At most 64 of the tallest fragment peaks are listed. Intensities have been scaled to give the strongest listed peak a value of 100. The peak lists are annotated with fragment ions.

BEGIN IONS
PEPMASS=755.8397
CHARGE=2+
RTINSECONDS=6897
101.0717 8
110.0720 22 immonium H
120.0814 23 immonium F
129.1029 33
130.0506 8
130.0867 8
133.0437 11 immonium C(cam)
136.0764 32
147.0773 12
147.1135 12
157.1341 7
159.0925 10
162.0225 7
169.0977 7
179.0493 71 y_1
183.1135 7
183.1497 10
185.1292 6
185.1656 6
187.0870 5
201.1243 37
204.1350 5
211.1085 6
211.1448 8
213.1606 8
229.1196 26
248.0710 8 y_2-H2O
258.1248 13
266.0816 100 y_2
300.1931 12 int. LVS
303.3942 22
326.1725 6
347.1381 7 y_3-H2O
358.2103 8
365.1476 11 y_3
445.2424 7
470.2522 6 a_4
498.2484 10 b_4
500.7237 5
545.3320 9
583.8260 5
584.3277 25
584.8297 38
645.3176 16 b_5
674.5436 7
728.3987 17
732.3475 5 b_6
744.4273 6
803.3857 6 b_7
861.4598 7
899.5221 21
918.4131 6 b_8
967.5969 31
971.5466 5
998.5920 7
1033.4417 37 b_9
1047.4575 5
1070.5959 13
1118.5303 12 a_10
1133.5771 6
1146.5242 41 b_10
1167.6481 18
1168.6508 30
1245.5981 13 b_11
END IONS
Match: VNFHFSADDLVSC[+57.0215]
Conf.: 99%
Not ruled out: -
Modifications: carbamidomethylation on C13 | Monoisotopic mass: 1509.6558 Da | Precursor error: +6.0 ppm | Backbone bonds with an ion: 9 of 12 | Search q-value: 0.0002 | Organism: Drosophila melanogaster | Measured neutral mass: 1509.665 Da | Residues whose order the peaks leave open: V1-H4

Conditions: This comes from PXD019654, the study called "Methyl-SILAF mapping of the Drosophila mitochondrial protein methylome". Organism: Drosophila melanogaster. Enzymatic digestion was performed using trypsin. The spectra were recorded with HCD fragmentation.